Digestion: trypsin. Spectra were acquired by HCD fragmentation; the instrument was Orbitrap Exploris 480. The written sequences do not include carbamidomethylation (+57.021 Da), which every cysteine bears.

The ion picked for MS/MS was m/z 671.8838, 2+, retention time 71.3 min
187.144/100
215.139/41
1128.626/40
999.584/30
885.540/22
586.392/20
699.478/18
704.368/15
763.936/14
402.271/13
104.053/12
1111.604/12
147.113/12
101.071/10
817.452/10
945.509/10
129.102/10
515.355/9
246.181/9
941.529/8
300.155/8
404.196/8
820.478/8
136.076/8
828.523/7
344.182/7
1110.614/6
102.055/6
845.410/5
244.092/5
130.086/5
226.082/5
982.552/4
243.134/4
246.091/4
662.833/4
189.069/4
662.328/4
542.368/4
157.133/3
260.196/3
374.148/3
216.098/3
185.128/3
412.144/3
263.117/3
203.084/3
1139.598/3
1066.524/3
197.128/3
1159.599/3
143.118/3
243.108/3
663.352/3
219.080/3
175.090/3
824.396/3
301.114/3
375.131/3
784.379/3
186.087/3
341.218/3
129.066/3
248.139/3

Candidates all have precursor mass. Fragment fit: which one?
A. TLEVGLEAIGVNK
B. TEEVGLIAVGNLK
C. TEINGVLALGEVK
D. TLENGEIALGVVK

Option D. Matches among the b and y ions: 5 for A, 2 for B, 6 for C and 12 for D.

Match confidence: 99%
Assignments: 187.144 (a2) | 215.139 (b2) | 1128.626 (y11) | 999.584 (y10) | 885.540 (y9) | 586.392 (y6) | 699.478 (y7) | 402.271 (y4) | 1111.604 (y11-NH3) | 147.113 (y1) | 129.102 (y1-H2O) | 515.355 (y5) | 246.181 (y2) | 300.155 (int(GEI)) | 828.523 (y8) | 344.182 (b3) | 1110.614 (y11-H2O) | 102.055 (Imm-E) | 244.092 (int(EN)) | 130.086 (y1-NH3) | 226.082 (int(EN-H2O)) | 982.552 (y10-NH3) | 243.134 (int(LE)) | 157.133 (int(IA-CO)) | 216.098 (int(EN-CO)) | 185.128 (int(IA)) | 197.128 (b2-H2O) | 301.114 (int(ENG)) | 341.218 (int(ALGV))